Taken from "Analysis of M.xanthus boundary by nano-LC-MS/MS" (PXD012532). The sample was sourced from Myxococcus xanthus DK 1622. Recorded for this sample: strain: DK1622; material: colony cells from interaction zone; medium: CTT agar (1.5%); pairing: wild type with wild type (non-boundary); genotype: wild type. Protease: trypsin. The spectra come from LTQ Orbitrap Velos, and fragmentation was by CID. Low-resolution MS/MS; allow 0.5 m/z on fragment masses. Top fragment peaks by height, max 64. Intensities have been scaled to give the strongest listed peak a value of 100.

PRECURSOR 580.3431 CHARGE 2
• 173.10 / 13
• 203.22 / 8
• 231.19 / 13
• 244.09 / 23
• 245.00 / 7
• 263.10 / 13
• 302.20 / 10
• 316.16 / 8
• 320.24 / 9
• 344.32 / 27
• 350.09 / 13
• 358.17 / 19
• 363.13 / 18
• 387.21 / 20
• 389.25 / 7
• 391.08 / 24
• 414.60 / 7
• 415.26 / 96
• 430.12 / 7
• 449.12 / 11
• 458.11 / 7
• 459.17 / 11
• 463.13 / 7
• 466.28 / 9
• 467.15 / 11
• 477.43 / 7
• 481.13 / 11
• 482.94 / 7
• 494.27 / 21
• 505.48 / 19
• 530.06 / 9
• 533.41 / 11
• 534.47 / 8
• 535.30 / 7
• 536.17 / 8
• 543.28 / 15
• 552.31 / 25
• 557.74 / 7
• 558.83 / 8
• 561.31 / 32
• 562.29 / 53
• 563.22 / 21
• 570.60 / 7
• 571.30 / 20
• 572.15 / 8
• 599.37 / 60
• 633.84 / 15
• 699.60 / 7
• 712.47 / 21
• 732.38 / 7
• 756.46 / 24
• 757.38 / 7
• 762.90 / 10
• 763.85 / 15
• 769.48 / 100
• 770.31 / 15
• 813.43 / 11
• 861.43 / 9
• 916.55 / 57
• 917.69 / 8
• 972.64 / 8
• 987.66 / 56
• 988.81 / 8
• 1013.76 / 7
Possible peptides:
  TAAFGLPLLEK [very high, 99%]
Elemental formula: C55H90N12O15
Calculated monoisotopic mass: 1158.6649 Da
Matched intensity: 45%
Bonds covered: 8 of 10
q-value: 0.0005
Neutral mass: 1158.672 Da
Stretches of unproven order: P7-L8, L9-E10
Assigned peaks: 389.25 (y3) | 599.37 (y5) | 712.47 (y6) | 769.48 (y7) | 916.55 (y8) | 987.66 (y9) | 494.27 (y9++) | 530.06 (y10++) | 173.10 (b2) | 244.09 (b3) | 391.08 (b4) | 561.31 (b6) | 1013.76 (b10) | 430.12 (b5-H2O) | 543.28 (b6-H2O) | 363.13 (a4) | 571.30 (parent-H2O++) | 770.31 (y7 isotope) | 917.69 (y8 isotope) | 988.81 (y9 isotope)